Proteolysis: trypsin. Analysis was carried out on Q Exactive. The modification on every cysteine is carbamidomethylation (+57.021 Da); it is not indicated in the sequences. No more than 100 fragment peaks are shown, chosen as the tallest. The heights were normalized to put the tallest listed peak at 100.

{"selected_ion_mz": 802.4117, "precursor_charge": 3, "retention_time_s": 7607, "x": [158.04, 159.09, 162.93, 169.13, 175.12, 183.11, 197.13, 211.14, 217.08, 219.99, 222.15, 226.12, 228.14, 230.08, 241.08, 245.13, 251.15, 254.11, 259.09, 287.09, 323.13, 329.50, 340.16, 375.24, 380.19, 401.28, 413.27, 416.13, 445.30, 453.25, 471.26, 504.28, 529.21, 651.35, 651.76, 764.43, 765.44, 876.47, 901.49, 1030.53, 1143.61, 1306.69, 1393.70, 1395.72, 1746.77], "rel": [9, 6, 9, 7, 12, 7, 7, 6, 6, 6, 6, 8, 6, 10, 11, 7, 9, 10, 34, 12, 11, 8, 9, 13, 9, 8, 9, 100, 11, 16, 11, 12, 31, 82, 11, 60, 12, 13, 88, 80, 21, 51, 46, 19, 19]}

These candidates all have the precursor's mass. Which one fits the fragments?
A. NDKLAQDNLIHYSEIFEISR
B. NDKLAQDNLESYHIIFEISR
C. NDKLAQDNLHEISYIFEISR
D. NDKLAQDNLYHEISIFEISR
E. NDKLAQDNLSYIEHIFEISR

E (NDKLAQDNLSYIEHIFEISR). The matched b and y ions number 8 for A, 8 for B, 8 for C, 8 for D and 12 for E.

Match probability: 0.99
Explained peaks:
901.49  y7
651.35  y5
1030.53  y8
764.43  y6
1306.69  y10
1393.70  y11
1143.61  y9
453.25  b4-H2O
375.24  y3
504.28  y4
175.12  y1
471.26  b4
230.08  b2
380.19  int(IEH)
340.16  b3-H2O
251.15  int(HI)
245.13  y2-NH3
228.14  int(NL)